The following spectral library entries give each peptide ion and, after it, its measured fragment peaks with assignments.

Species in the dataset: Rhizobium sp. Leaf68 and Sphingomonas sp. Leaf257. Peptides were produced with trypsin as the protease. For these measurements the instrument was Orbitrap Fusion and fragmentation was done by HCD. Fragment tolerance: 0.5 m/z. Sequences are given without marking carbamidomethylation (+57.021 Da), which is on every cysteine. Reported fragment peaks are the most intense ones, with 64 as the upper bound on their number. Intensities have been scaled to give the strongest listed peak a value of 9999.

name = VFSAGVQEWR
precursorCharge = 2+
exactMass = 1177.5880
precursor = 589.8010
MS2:
120.13  6630 "immonium F"
121.14  275
129.08  911
131.10  556
136.11  514
157.05  331
159.05  483 "immonium W"
173.14  496
175.20  1208 "y1+"
198.10  299
201.12  315
207.10  480
216.09  353
217.08  393
219.15  9062 "a2+"
220.20  520
228.06  337
235.08  714
247.09  3603 "b2+"
258.15  429
287.19  495
288.11  601
289.06  378
297.15  319
300.15  298
309.56  284
315.19  468
316.17  1437 "b3-H2O+"
334.19  1059 "b3+"
359.33  383 "y5++"
361.18  1972 "y2+"
377.24  279 "a4+"
387.25  595 "b4-H2O+"
396.29  269
423.23  419 "y7++"
434.29  284 "a5+"
444.16  500
451.83  356
457.42  742
462.29  608 "b5+"
466.95  262
490.28  1169 "y3+"
522.93  289
531.31  595
540.41  292 "y9++"
543.30  279 "b6-H2O+"
572.18  401
580.91  629 "parent-H2O++"
600.23  299
601.27  314 "y4-NH3+"
618.39  3610 "y4+"
619.30  650 "y4+ iso1"
693.25  326
717.38  1351 "y5+"
718.44  446 "y5+ iso1"
774.43  5351 "y6+"
775.39  1272 "y6+ iso1"
845.48  3174 "y7+"
846.48  488 "y7+ iso1"
915.36  262
932.52  9999 "y8+"
933.49  2347 "y8+ iso1"
942.44  623
1079.59  693 "y9+"
Match confidence: 99%

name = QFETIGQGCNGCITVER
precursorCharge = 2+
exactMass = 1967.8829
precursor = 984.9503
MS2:
120.06  1297 "immonium F"
175.18  1907 "y1+"
186.12  1970
213.06  1787
215.15  1658
230.16  1240
231.12  3344
248.13  3340 "a2+"
258.14  1671 "b2-H2O+"
259.04  2666 "b2-NH3+"
276.21  2245 "b2+"
285.18  1672
287.18  1402 "y2-NH3+"
304.16  2812 "y2+"
360.10  1866
387.10  1473 "b3-H2O+"
388.11  2939 "b3-NH3+"
403.34  2971 "y3+"
405.16  2741 "b3+"
429.98  1402
441.66  1869
461.14  1249
470.18  1833
471.17  6630
472.17  1432
488.18  4714 "b4-H2O+"
489.19  4963 "b4-NH3+"
490.33  2241
504.24  5639 "y4+"
505.45  1615
506.36  2313 "b4+"
528.18  2734
529.33  1417
573.40  1323
584.33  2148
599.66  1211
601.20  2218 "b5-H2O+"
620.23  1365
631.55  2236
645.33  1207
656.69  1489
658.48  1389 "b6-H2O+"
660.14  1434
664.36  1398
667.50  2176
671.30  1434
722.30  1290
751.19  1642
757.31  1523
759.52  1379
777.39  1467 "y6+"
798.09  1338
834.48  1433 "y7+"
847.55  1479 "y15++"
856.17  1295
872.25  1826
882.53  2158
898.82  2025
949.54  1965
953.74  1406
966.77  1360
967.38  1466
975.87  5590 "parent-H2O++"
976.62  9999
Match confidence: 99%

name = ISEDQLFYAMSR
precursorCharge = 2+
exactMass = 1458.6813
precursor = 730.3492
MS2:
120.14  831 "immonium F"
129.09  576
136.06  638 "immonium Y"
173.08  1991 "a2+"
175.18  987 "y1+"
183.11  1174 "b2-H2O+"
189.12  754
199.08  778
201.11  1966 "b2+"
217.14  3352
227.11  781
244.13  1348 "y2-H2O+"
245.08  1263
262.13  1831 "y2+"
312.10  1053 "b3-H2O+"
314.17  516
332.08  1409
349.08  558
355.08  1256
357.24  840
373.15  626
393.26  2029 "y3+"
427.23  507 "b4-H2O+"
441.23  529
442.17  1161
444.24  589 "y7++"
445.14  839 "b4+"
460.13  1297
464.27  4419 "y4+"
465.25  764 "y4+ iso1"
538.30  795
545.35  872 "a5+"
555.29  1385 "b5-H2O+"
556.19  525
573.37  1205 "b5+"
574.33  580 "b5+ iso1"
581.34  547
604.92  669
619.61  539
627.33  6518 "y5+"
628.26  1645 "y5+ iso1"
633.63  552
641.39  762
657.66  714
658.33  875 "a6+"
668.34  497 "b6-H2O+"
693.58  700
707.52  1318
713.32  806
756.85  1267
774.38  9999 "y6+"
775.43  2107 "y6+ iso1"
785.35  549
794.22  798
806.41  550
829.54  1037
869.45  1021 "y7-H2O+"
879.24  845
887.50  3977 "y7+"
888.55  1239 "y7+ iso1"
998.56  708 "y8-NH3+"
1015.54  1305 "y8+"
1016.58  947 "y8+ iso1"
1130.56  703 "y9+"
Match confidence: 99%